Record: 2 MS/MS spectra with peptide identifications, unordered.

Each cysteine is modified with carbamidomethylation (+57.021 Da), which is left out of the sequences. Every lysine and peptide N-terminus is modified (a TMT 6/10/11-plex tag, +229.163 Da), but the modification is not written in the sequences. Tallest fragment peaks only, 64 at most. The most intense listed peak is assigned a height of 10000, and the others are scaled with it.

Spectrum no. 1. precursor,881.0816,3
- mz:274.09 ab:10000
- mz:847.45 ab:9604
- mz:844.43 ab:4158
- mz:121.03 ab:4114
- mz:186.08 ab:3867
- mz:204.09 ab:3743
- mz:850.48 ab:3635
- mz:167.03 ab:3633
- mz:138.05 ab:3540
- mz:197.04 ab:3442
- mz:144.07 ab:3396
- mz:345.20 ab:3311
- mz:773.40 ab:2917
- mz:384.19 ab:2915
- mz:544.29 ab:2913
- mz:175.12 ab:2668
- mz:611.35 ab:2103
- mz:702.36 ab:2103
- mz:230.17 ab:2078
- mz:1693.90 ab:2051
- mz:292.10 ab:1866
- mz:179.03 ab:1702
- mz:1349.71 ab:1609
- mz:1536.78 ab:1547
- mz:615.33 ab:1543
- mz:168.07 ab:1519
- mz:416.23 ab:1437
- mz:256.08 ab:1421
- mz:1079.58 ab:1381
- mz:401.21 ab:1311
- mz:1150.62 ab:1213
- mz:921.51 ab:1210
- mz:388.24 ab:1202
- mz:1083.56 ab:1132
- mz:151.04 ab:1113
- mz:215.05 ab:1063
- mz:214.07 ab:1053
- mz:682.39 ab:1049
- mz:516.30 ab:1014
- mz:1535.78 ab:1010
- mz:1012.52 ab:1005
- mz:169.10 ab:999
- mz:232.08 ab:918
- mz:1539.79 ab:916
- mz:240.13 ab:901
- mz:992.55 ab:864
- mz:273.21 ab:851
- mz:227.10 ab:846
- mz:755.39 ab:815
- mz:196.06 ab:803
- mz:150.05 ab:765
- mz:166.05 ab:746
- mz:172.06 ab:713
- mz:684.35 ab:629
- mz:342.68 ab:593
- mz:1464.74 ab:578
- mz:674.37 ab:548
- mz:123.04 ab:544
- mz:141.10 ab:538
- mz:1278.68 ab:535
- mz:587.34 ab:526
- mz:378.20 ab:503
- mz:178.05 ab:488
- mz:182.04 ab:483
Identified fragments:
m/z 138.05: ox HexNAc fragment
m/z 141.10: AP-CO internal
m/z 144.07: ox HexNAc fragment
m/z 168.07: ox HexNAc-2H2O
m/z 169.10: AP internal
m/z 175.12: y_1
m/z 186.08: ox HexNAc-H2O
m/z 204.09: ox HexNAc
m/z 227.10: PE internal
m/z 230.17: cleaved tag
m/z 240.13: AAP internal
m/z 274.09: ox NeuAc-H2O
m/z 292.10: ox NeuAc
m/z 345.20: b_1
m/z 384.19: y_3-NH3
m/z 388.24: a_2
m/z 401.21: y_3
m/z 416.23: b_2
m/z 516.30: a_3
m/z 544.29: b_3
m/z 587.34: a_4
m/z 611.35: y_5
m/z 615.33: b_4
m/z 674.37: a_5
m/z 682.39: y_6
m/z 684.35: b_5-H2O
m/z 702.36: b_5
m/z 755.39: b_6-H2O
m/z 773.40: b_6
m/z 844.43: b_7
m/z 847.45: Y0 2+
m/z 850.48: y_8
m/z 921.51: y_9
m/z 992.55: y_10
m/z 1012.52: b_9
m/z 1079.58: y_11
m/z 1083.56: b_10
m/z 1150.62: y_12
m/z 1278.68: y_13
m/z 1349.71: y_14
m/z 1693.90: Y0
Peptide matches: {"DAQAS[Glycan:O-HexNAc1Hex1NeuAc2]AAPAAPLPER": 0.90}
Mods: O-linked sugar of composition HexNAc1Hex1NeuAc2 on S5
Explained intensity: 76%
Taxon: Homo sapiens

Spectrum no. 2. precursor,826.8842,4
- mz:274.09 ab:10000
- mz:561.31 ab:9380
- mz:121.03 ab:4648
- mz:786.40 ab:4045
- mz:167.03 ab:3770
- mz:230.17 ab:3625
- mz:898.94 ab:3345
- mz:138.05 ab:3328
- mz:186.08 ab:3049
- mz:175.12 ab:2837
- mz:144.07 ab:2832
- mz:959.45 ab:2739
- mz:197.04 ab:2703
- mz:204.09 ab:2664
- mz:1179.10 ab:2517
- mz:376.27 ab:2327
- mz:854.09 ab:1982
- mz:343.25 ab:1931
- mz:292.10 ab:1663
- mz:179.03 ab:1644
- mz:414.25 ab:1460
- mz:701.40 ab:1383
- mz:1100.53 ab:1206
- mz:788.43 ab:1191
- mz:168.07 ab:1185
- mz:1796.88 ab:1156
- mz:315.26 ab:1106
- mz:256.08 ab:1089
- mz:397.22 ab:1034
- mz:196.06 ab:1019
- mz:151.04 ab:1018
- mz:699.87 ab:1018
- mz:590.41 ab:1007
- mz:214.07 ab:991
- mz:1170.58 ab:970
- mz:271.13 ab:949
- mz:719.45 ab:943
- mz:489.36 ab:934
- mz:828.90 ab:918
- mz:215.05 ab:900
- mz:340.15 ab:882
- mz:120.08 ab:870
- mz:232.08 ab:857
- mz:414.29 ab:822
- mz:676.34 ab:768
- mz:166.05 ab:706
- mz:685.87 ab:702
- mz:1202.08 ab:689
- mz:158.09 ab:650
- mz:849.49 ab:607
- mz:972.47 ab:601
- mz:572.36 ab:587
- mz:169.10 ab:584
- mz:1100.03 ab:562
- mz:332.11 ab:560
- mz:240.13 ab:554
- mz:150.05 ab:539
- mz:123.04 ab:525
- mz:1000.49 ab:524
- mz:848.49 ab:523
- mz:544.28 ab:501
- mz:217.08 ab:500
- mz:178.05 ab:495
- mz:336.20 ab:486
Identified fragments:
m/z 120.08: immonium F
m/z 138.05: ox HexNAc fragment
m/z 144.07: ox HexNAc fragment
m/z 158.09: y_1-NH3
m/z 168.07: ox HexNAc-2H2O
m/z 169.10: PA internal
m/z 175.12: y_1
m/z 186.08: ox HexNAc-H2O
m/z 204.09: ox HexNAc
m/z 217.08: ES internal
m/z 230.17: cleaved tag
m/z 240.13: PAA internal
m/z 274.09: ox NeuAc-H2O
m/z 292.10: ox NeuAc
m/z 315.26: a_1
m/z 343.25: b_1
m/z 397.22: y_4-NH3
m/z 414.25: y_4
m/z 414.29: b_2
m/z 544.28: y_5-NH3
m/z 561.31: y_5
m/z 572.36: b_4
m/z 676.34: y_6
m/z 699.87: b_11 2+
m/z 701.40: b_5
m/z 786.40: Y0 3+
m/z 788.43: b_6
m/z 828.90: y_15 2+
m/z 854.09: Y1 3+
m/z 898.94: b_15 2+
m/z 959.45: y_9
m/z 972.47: b_16 2+
m/z 1179.10: Y0 2+
m/z 1796.88: b_15
Peptide matches: {"LAGTESPVREEPGEDFPAAR plus O-linked sugar of composition HexNAc1Hex1NeuAc2 (+947.323 Da), site not determined": 0.90}

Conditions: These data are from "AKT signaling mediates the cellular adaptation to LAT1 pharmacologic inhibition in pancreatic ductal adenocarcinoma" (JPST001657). Organism(s): Homo sapiens. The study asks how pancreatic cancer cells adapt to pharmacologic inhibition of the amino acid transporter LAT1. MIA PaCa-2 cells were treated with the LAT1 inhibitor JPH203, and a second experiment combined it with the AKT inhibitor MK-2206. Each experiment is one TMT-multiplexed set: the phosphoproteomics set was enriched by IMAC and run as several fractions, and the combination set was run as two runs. The sample: strain: MIA PaCa-2; material: cells. Digest: trypsin. Instrument for these spectra: Q Exactive.